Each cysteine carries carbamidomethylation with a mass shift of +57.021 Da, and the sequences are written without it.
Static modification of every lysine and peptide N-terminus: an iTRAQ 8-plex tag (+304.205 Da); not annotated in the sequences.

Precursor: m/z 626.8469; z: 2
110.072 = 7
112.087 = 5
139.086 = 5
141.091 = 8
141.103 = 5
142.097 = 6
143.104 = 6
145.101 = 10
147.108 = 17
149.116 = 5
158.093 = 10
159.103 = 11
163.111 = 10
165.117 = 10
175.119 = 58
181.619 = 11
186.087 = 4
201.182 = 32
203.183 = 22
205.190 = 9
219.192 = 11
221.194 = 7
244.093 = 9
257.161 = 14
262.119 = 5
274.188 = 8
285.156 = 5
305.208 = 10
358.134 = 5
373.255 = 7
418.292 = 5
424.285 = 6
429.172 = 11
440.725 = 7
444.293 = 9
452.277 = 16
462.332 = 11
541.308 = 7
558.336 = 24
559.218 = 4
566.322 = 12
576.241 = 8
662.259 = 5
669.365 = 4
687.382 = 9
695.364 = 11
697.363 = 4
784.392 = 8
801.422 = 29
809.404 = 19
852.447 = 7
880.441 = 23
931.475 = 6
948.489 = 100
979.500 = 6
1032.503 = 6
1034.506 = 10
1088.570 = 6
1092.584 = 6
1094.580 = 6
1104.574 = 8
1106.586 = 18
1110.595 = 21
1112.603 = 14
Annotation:
m/z 112.087: Imm-R-NH3
m/z 158.093: y1-NH3+
m/z 175.119: y1+
m/z 257.161: y2-NH3+
m/z 274.188: y2+
m/z 285.156: internal-NAV
m/z 358.134: internal-NEN
m/z 373.255: y3+
m/z 424.285: a1+
m/z 429.172: internal-NENA
m/z 444.293: y4+
m/z 452.277: b1+
m/z 541.308: y5-NH3+
m/z 558.336: y5+
m/z 566.322: b2+
m/z 669.365: y6-H2O+
m/z 687.382: y6+
m/z 695.364: b3+
m/z 784.392: y7-NH3+
m/z 801.422: y7+
m/z 809.404: b4+
m/z 852.447: a5+
m/z 880.441: b5+
m/z 979.500: b6+
Possible peptides:
1. FNENAVVR (confidence 99%)
Mass error: -6.9 ppm
Explained intensity: 40%
Backbone bonds with an ion: 7 of 7
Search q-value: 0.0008
Order not shown by the fragments: none

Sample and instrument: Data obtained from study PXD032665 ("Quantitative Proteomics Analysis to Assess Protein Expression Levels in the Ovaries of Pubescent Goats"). Sample origin: Capra hircus. Recorded for this sample: strain: Anhui white goat; material: ovary; itraq mix: prepubertal and pubertal ovaries. The proteins had been digested by trypsin. Instrument of acquisition: Q Exactive HF.